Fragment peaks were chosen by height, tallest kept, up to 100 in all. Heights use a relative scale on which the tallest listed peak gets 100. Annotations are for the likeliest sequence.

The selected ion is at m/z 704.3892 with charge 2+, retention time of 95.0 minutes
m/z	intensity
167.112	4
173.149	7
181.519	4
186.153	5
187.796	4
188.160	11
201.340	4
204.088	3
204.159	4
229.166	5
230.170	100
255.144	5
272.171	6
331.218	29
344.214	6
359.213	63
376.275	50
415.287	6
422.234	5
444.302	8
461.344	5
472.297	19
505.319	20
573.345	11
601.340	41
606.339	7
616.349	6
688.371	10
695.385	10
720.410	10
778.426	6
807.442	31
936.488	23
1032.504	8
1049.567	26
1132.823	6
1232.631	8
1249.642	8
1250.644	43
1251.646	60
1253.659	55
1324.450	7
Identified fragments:
230.170,whole tag
331.218,a1
359.213,b1
376.275,y1
444.302,a2
472.297,b2
505.319,y2
573.345,a3
601.340,b3
616.349,y3-NH3
688.371,b4
695.385,prec-H2O^2
720.410,y4
807.442,y5
936.488,y6
1032.504,b7
1049.567,y7
Matches:
  (+229.16)-ELESSQEK(+229.16)	0.99
Elemental formula: C54[13C]8H104N12[15N]2O22; Share of listed intensity explained: 62%; Backbone bonds with an ion: 6 of 7; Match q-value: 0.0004; Source protein: Neuron navigator 1 (NAV1, Q8NEY1); Measured neutral mass: 1406.764 Da; Order taken from the database: S5-Q6

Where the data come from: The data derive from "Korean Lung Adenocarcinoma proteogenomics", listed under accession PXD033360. The biological source of the sample is Homo sapiens. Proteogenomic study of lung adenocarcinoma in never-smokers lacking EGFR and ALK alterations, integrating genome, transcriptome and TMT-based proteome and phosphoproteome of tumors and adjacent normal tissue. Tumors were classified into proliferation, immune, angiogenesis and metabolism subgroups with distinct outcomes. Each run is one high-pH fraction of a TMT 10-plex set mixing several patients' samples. Sample details: material: lung tissue; clinical group: never-smoker lung adenocarcinoma without EGFR or ALK alteration; extract: tryptic peptides, high-pH reversed-phase fraction, global proteome; fraction: 16. The protease here was trypsin. Spectra were acquired by HCD fragmentation; the instrument was Q Exactive.